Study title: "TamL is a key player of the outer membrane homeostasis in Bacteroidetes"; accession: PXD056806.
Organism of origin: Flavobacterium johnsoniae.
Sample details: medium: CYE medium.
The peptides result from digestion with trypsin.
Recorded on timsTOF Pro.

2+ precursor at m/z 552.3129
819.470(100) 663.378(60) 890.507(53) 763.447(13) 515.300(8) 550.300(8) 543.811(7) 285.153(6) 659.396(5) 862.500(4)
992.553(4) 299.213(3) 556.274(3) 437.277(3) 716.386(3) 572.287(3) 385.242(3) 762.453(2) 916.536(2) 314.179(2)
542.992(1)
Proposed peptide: GGVAGVLDFLR
ID confidence: almost certain
Alternative assignments: -
Mods: none; Chemical formula: C50H82N14O14; Explained intensity: 83%; Bonds covered: 5 of 10; Protein: Gliding motility-associated C-terminal domain-containing protein (SAMN05444388_10498, A0A1M5M9W4); Location: 1662-1672; Neutral mass: 1102.611 Da; Stretches of unproven order: G1-V3, D8-R11
Assigned peaks: 819.47 y7, 663.38 y5, 890.51 y8, 515.30 y10-NH3(2+), 550.30 y4, 543.81 p-NH3(2+), 285.15 b4, 762.45 y6